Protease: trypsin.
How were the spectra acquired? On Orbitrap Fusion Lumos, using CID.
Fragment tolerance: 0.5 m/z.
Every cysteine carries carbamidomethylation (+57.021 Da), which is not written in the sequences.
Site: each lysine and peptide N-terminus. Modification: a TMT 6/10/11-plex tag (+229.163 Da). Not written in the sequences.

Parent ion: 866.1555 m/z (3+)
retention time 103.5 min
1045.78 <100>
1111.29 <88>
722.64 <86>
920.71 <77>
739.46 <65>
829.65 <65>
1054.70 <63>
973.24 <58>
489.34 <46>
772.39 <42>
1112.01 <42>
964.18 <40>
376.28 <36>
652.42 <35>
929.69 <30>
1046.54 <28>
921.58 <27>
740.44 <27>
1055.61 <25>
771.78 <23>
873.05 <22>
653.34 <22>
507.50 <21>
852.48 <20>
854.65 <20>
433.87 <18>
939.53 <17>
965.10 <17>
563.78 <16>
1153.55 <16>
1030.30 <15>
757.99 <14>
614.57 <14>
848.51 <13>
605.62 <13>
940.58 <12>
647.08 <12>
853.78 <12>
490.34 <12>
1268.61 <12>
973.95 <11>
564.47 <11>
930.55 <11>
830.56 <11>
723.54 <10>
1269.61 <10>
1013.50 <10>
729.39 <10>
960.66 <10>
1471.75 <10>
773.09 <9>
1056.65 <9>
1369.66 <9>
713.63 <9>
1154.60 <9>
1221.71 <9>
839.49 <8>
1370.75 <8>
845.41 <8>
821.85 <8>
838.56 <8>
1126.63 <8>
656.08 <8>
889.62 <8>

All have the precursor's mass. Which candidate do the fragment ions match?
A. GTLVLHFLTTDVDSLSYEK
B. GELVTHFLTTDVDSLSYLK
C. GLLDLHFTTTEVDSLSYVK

Option B: GELVTHFLTTDVDSLSYLK.

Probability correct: 99%
What each peak is: 376.28 y1; 433.87 b6 2+; 489.34 y2; 490.34 y2 iso1; 507.50 b7 2+; 563.78 b8 2+; 614.57 b9 2+; 652.42 y3; 656.08 b10-H2O 2+; 722.64 b11 2+; 729.39 b5; 739.46 y4; 740.44 y4 iso1; 772.39 b12 2+; 829.65 b13 2+; 838.56 a6; 848.51 b6-H2O; 852.48 y5; 873.05 b14 2+; 920.71 b15-H2O 2+; 929.69 b15 2+; 939.53 y6; 940.58 y6 iso1; 964.18 b16-H2O 2+; 973.24 b16 2+; 1013.50 b7; 1045.78 b17-H2O 2+; 1054.70 b17 2+ or y7; 1111.29 b18 2+; 1126.63 b8; 1153.55 y8; 1154.60 y8 iso1; 1268.61 y9; 1269.61 y9 iso1; 1369.66 y10; 1370.75 y10 iso1